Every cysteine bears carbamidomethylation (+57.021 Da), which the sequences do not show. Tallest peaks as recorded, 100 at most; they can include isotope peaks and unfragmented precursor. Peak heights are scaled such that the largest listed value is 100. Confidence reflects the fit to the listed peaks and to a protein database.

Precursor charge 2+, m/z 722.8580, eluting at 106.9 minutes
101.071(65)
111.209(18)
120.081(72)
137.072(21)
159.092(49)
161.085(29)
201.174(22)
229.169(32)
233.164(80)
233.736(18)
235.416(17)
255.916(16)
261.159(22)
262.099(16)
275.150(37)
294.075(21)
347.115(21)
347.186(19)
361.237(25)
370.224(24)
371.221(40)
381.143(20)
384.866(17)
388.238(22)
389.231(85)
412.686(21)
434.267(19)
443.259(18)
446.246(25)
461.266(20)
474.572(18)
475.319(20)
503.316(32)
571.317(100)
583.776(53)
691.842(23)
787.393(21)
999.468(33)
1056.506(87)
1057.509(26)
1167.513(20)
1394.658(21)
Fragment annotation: 571.317 [y5]; 787.393 [y7 +TD]; 999.468 [y9 +PD]; 1056.506 [y10 +G]; 261.159 [b2 +FL]; 446.246 [b4 +QG]; 1167.513 [y11-NH3]; 583.776 [y11-H2O^2+]; 233.164 [a2]; 101.071 [Q immonium]; 120.081 [F immonium]; 1057.509 [y10 M+1]
Shortlist: {"FLQGPDTDPEAVR": "probable"}
Chemical formula: C63H97N17O22; Monoisotopic mass: 1443.6994 Da; Explained intensity: 44%; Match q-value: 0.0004; Source protein: LOV/LOV protein 1 (LLP1, E3WH14); Position in protein: 327-339; Species: Physcomitrium patens; Observed mass: 1443.701 Da

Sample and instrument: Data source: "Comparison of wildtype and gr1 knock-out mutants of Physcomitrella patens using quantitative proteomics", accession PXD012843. The sample is from Physcomitrium patens. Conditions of this sample: material: protonema; treatment: high light; time: 1 h; mixed genotypes: wild type background (plastid roGFP2 sensor line) and gr1 knockout. Proteolysis was carried out with trypsin. Instrument: Q Exactive, HCD.